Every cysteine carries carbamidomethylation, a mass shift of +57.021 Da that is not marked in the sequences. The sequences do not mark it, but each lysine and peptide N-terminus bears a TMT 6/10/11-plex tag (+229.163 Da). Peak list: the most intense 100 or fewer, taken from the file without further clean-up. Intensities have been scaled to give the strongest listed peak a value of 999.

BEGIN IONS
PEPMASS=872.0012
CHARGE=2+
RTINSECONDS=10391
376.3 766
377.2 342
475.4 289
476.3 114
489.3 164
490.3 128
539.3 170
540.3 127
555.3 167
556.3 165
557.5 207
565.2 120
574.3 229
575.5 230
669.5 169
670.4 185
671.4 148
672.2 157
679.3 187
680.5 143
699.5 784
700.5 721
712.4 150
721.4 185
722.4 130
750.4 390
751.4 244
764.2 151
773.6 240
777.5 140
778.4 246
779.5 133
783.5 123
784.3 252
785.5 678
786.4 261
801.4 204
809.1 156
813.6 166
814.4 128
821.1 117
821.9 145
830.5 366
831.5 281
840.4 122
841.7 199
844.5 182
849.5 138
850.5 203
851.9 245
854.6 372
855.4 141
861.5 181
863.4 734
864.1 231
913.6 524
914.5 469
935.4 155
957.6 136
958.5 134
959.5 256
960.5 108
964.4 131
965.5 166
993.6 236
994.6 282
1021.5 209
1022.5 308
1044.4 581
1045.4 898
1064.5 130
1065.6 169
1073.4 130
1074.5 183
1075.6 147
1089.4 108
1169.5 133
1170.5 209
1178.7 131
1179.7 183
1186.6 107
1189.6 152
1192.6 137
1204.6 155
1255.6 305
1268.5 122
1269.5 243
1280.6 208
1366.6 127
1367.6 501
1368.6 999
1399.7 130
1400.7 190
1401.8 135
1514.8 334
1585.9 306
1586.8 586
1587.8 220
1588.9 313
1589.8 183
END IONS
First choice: FSTNAYMPLLK
Certainty: 99%
Modifications: only the fixed ones | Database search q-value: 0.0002 | Protein's organism: Homo sapiens | Observed mass: 1741.988 Da | Order not fixed by the main ion series: S2-T3, P8-L9
Ion assignments: y1 at 376.3; y2 at 489.3; b3 at 565.2; b4 at 679.3; y4 at 699.5; b5 at 750.4; b5 M+1 at 751.4; y5 at 830.5; parent-H2O++ at 863.4; b6 at 913.6; y6 at 993.6; b7 at 1044.4; y7 at 1064.5; y8 at 1178.7; y10 at 1366.6; b10 at 1367.6

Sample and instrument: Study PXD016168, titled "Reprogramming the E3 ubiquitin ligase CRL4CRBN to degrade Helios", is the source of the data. Biological source: Homo sapiens. Experimental condition: run type: fraction series; strain: Jurkat; material: cells; health: T-cell acute lymphoblastic leukemia cell line; time: 4 hours; tmt channels: vehicle (DMSO) x3, ALV1 1 µM, ALV2 1 µM; fraction: 4. The proteins underwent trypsin digestion. MS instrument: Orbitrap Fusion Lumos | fragmentation: CID. Fragment m/z values are accurate only to about 0.5.